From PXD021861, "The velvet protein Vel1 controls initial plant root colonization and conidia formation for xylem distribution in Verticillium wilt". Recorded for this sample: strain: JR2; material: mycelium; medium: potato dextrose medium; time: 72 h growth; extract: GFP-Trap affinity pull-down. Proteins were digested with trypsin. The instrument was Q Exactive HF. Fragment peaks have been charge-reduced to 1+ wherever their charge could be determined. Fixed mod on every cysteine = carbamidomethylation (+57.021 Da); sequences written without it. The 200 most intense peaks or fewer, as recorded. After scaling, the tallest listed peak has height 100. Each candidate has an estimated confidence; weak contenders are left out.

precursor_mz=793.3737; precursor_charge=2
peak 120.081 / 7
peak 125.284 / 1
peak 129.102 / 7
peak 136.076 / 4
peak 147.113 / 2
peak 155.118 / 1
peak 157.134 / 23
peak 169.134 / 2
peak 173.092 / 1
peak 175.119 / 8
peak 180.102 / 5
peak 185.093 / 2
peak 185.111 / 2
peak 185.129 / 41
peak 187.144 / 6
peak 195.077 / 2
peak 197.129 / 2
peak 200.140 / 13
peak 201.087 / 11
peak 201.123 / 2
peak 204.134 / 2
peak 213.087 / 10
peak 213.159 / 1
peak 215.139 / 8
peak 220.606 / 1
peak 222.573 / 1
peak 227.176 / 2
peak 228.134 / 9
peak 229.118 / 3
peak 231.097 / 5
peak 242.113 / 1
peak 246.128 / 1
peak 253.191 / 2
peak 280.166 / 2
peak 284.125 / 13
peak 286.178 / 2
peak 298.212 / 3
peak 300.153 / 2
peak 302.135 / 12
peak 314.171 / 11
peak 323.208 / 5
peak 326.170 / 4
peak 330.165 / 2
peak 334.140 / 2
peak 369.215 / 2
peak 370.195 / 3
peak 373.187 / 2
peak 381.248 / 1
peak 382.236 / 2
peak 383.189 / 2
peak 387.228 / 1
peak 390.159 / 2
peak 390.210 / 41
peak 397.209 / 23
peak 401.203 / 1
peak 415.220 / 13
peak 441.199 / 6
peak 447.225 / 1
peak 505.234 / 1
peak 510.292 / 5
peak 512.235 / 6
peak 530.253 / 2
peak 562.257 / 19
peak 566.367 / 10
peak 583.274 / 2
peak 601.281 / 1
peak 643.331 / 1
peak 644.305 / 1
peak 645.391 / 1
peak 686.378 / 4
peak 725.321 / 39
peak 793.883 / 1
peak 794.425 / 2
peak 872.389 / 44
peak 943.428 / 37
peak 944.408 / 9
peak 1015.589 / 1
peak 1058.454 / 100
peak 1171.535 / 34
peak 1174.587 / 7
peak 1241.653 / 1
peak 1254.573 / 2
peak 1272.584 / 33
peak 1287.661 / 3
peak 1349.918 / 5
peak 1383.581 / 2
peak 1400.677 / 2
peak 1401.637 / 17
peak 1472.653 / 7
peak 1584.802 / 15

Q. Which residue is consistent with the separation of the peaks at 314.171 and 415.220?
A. Difference 101.049, in line with threonine (T) (residue mass 101.048).

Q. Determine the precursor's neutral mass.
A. The calculation (m/z − 1.00728) × 2 returns 1584.733 Da.

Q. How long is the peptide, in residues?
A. Length: 15 residues.

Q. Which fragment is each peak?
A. {"175.119": "y1 +R", "390.210": "y4 +SGA", "505.234": "y5 +D", "562.257": "y6 +G", "725.321": "y7 +Y", "872.389": "y8 +F", "943.428": "y9 +A", "1058.454": "y10 +D", "1171.535": "y11 +I", "1272.584": "y12 +T", "1401.637": "y13 +E", "1472.653": "y14 +A", "185.129": "b2 +IA", "314.171": "b3 +E", "415.220": "b4 +T", "643.331": "b6 +ID", "373.187": "y4-NH3", "1254.573": "y12-H2O", "397.209": "b4-H2O", "510.292": "b5-H2O", "157.134": "a2", "286.178": "a3", "173.092": "internal AE-CO", "187.144": "internal TI-CO", "197.129": "internal TI-H2O", "201.087": "internal AE", "201.123": "internal ID-CO", "213.087": "internal ET-H2O", "215.139": "internal TI", "229.118": "internal ID", "231.097": "internal ET", "284.125": "internal AET-H2O", "300.153": "internal IDA", "302.135": "internal AET", "330.165": "internal TID", "334.140": "internal DAF", "401.203": "internal TIDA", "447.225": "internal IDAF", "120.081": "F immonium", "136.076": "Y immonium"}

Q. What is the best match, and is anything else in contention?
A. IAETIDAFYGDSGAR [90%]

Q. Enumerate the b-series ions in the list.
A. b2, b3, b4 and b6.

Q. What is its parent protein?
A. BAR domain-containing protein (BJF96_g9709, A0A2J8DGB0), residues 70 to 84.